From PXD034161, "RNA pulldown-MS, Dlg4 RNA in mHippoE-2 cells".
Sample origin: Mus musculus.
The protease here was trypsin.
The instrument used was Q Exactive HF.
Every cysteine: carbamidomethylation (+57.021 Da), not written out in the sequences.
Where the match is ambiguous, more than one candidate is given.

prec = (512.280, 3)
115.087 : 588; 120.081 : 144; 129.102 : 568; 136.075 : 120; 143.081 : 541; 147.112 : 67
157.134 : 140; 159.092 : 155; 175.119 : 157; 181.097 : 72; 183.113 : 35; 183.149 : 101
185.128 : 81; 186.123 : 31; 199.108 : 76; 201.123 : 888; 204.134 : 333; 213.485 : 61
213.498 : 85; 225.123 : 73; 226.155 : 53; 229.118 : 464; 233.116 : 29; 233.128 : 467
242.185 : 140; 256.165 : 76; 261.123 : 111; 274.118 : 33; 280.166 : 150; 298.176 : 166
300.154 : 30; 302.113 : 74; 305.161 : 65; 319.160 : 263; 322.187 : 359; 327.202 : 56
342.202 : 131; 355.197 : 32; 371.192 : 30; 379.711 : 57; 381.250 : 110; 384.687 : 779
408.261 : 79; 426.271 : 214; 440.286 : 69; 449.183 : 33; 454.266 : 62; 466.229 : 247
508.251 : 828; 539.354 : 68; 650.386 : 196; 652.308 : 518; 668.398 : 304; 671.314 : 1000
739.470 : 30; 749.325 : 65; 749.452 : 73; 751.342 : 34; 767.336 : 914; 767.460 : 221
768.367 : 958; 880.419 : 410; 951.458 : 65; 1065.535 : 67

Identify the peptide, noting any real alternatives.
* DILKPTVPYGEFR (0.99)

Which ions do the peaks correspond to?
imm F 120.081; imm Y 136.075; y1 175.119; int. PT-H2O 181.097; int. PT 199.108; a2 201.123; int. KP 226.155; b2 229.118; int. PY-CO 233.128; int. LK 242.185; int. PY 261.123; int. PTV-H2O 280.166; int. PTV 298.176; y2-NH3 305.161; y2 322.187; int. KPT 327.202; b3 342.202; y6²⁺ 384.687; int. KPTV 426.271; int. LKPT 440.286; y4 508.251; b6-H2O 650.386; b6 668.398; y5 671.314; a7 739.470; b7-H2O 749.452; y6-NH3 751.342; b7 767.460; y6 768.367; y8-NH3 951.458; y9 1065.535
Probably mixed in: AAIDWFDGK (2+, m/z 511.75): b2 143.081; y1 147.112; y2 204.134; b3 256.165; y3 319.160; b4 371.192; y4 466.229; y5 652.308; y6 767.336; y7 880.419